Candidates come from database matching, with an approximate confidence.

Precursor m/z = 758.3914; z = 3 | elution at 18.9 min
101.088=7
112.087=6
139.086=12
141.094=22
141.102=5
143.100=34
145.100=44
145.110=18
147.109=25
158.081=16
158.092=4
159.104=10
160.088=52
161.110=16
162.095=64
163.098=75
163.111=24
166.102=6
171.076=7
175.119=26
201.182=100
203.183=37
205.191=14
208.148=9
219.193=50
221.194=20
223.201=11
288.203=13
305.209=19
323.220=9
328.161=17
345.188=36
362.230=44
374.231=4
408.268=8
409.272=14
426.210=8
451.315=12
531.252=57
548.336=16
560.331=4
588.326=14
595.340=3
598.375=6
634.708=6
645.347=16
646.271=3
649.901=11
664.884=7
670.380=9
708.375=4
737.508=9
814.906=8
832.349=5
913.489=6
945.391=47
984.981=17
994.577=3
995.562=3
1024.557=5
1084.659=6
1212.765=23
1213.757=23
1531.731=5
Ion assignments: 175.12 y1 +R, 345.19 y3 +P(+15.99)G, 531.25 y5 +GE, 646.27 y6 +D, 832.35 y8 +GE, 945.39 y9 +P(+15.99), 1531.73 y12 +PGK(+304.21), 814.91 y13^2 +P, 362.23 b1 +(+304.21)-G, 588.33 b3 +PE, 645.35 b4 +G, 664.88 b8^2, 158.09 y1-17, 328.16 y3-17, 560.33 a3, 112.09 immonium R-17, 305.21 cleaved tag
Top hit: (+304.21)-GPEGPPGK(+304.21)P(+15.99)GEDGEP(+15.99)GR [0.75]

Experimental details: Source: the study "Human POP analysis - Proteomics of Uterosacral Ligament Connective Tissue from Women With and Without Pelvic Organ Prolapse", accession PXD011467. Origin (species): Homo sapiens. Tissue ground in liquid nitrogen, extracted in SDS/DTT/Tris buffer at 95 °C with sonication, tryptic digestion, iTRAQ labelling, LC-MS/MS on a Q Exactive. Recorded for this sample: material: uterosacral ligament connective tissue. Protease for the digest: trypsin. For these measurements the instrument was Q Exactive.